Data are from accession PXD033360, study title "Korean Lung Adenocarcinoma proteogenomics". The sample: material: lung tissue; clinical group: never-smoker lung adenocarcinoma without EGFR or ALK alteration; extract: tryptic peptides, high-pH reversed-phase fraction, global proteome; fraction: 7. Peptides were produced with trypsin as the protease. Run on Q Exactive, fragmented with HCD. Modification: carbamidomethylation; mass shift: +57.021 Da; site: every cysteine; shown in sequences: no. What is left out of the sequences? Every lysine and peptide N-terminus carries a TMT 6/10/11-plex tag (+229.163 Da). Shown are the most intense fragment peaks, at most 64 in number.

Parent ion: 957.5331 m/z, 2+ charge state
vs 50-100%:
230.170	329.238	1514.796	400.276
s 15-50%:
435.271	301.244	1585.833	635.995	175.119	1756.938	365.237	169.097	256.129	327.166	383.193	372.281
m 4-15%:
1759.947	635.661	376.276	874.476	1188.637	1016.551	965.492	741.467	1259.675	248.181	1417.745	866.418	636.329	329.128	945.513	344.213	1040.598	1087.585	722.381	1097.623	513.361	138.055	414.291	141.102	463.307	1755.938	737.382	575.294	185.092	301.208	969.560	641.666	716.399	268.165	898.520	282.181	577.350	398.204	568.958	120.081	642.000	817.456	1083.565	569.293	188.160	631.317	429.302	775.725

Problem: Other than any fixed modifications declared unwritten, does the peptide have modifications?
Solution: No, nothing to report.

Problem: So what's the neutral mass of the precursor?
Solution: 1913.052 Da, where the mass equals 2 times (m/z − 1.00728).

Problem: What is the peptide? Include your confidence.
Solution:
- VAPGTATAAAGPVADLFR [99%]

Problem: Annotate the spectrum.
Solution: 175.119 y1, 435.271 y3, 817.456 y7, 874.476 y8, 945.513 y9, 1016.551 y10, 1087.585 y11, 1188.637 y12, 1259.675 y13, 1417.745 y15, 1514.796 y16, 1585.833 y17, 329.238 b1, 400.276 b2, 898.520 b8, 969.560 b9, 1040.598 b10, 1097.623 b11, 301.244 a1, 372.281 a2, 141.102 int AP-CO, 169.097 int AP, 256.129 int PGT, 268.165 int PVA, 327.166 int APGT, 383.193 int PVAD, 120.081 imm F, 230.170 cleaved tag

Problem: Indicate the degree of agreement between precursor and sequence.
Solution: The calculated value is m/z 957.5360, and the resulting error is -3.0 ppm.

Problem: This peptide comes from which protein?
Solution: RalBP1-associated Eps domain-containing protein 2 (REPS2, Q8NFH8), residues 63 to 80.

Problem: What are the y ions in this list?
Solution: y1, y3, y7, y8, y9, y10, y11, y12, y13, y15, y16 and y17.